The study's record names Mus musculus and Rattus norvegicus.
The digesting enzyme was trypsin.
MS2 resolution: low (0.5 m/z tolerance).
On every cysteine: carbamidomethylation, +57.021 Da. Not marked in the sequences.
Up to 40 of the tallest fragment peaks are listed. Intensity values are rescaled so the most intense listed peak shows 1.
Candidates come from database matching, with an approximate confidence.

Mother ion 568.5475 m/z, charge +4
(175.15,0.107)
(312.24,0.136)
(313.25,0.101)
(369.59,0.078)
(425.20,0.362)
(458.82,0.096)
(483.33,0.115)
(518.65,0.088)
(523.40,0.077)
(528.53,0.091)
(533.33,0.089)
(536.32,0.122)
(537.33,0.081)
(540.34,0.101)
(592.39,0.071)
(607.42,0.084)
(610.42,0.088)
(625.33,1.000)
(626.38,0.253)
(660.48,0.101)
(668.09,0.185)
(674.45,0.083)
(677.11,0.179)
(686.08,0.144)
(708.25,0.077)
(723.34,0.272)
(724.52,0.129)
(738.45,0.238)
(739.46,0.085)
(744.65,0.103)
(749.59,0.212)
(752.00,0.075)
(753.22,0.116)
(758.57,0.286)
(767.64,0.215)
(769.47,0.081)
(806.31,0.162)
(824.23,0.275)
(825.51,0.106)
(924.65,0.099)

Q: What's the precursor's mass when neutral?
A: The neutral mass is 2270.161 Da, from (m/z − 1.00728) × 4.

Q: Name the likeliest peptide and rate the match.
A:
1. HLETELTKTESTYLAEIHR - 0.99

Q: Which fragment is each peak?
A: 175.15: y(1); 312.24: y(2); 369.59: y(6)++; 425.20: y(3); 483.33: y(12)+++; 536.32: y(4)-H2O or y(9)-H2O++; 625.33: y(5); 626.38: y(5) 13C; 660.48: y(11)++; 674.45: y(17)+++; 686.08: b(12)++; 723.34: b(6); 738.45: y(6); 739.46: y(6) 13C; 758.57: b(13)-H2O++; 767.64: b(13)++; 806.31: b(7)-H2O

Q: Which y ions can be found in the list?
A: y1, y2, y3, y5, y6, y11, y12 and y17.